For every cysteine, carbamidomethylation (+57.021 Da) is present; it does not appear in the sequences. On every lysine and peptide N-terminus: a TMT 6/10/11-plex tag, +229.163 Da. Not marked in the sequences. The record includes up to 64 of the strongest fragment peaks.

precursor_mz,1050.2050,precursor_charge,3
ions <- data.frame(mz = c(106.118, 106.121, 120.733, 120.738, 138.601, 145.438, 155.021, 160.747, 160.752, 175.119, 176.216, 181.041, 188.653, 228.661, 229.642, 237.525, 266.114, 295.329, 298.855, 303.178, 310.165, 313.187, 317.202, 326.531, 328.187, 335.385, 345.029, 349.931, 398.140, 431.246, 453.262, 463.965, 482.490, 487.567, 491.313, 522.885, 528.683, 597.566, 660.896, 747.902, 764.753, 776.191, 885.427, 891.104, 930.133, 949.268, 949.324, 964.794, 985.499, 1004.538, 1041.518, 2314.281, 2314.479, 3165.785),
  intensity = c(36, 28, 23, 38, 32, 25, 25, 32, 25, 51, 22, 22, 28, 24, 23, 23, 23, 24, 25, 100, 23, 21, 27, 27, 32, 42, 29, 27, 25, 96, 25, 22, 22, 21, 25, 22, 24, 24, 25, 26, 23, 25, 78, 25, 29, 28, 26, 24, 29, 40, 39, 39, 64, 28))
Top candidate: SNPENNVGLM[+15.9949]TLSNTVEVLATLTSDAGR (highly likely, 90%)
Elemental formula: C128[13C]4H223N36[15N]O49S | Calculated mass: 3147.5921 Da | Precursor error: +0.4 ppm | Bond coverage: 7 of 27 | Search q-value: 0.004 | Species: Drosophila melanogaster | Observed mass: 3147.593 Da | Order not fixed by the main ion series: P3-N6, V7-G8, L9-V18, L19-D25, A26-G27
Marked peaks: {"175.119": "y1", "303.178": "y3", "317.202": "b1", "328.187": "VEV internal", "431.246": "b2", "885.427": "b6", "1004.538": "y10", "1041.518": "b8"}

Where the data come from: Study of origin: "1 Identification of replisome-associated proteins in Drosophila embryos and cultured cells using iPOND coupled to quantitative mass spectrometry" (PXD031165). Species of origin: Drosophila melanogaster. Sample details: material: whole embryos; time: 3-5 h after egg laying (post-MZT); extract: iPOND streptavidin pull-down of EdU-labelled nascent chromatin; multiplexed conditions: EdU pulse and thymidine chase replicates. The sample was digested using trypsin. Fragmentation: HCD.